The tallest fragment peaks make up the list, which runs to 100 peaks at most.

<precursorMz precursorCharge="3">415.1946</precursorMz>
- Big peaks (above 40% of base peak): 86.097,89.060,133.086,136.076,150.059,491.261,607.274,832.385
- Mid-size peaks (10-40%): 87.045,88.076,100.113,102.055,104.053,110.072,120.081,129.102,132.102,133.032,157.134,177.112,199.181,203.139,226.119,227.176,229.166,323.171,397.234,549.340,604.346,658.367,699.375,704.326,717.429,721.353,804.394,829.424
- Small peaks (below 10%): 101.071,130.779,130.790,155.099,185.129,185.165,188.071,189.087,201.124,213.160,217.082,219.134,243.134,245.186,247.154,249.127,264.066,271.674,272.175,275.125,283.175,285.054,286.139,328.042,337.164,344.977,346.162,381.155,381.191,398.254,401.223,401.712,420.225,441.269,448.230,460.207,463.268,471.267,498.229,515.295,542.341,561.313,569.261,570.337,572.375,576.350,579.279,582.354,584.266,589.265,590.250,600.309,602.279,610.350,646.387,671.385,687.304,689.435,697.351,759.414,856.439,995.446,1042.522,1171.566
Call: HHANFPQYVM (almost certain)
Mass error: +1.3 ppm
Backbone bonds with an ion: 8 of 9
Protein: Probable ATP-dependent RNA helicase DDX17 (DDX17, Q92841)
Precursor neutral mass: 1242.562 Da
Residues whose order the peaks leave open: none
Identified fragments: 101.071 -> imm. Q; 104.053 -> imm. M; 110.072 -> imm. H; 120.081 -> imm. F; 136.076 -> imm. Y; 150.059 -> y1; 249.127 -> y2; 275.125 -> b2; 346.162 -> b3; 460.207 -> b4; 498.229 -> b8^2+; 579.279 -> a5; 589.265 -> b5-H2O; 590.250 -> b5-NH3; 607.274 -> b5; 687.304 -> b6-NH3; 704.326 -> b6; 804.394 -> a7; 832.385 -> b7; 995.446 -> b8

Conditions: Species: Homo sapiens. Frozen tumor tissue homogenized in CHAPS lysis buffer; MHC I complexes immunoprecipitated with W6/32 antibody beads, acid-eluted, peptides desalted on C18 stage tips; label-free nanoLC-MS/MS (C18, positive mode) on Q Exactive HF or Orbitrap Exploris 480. Sample conditions: material: lung tumor tissue; clinical group: non-small cell lung carcinoma; extract: MHC class I immunoprecipitation (W6/32), eluted peptides. Protease: none.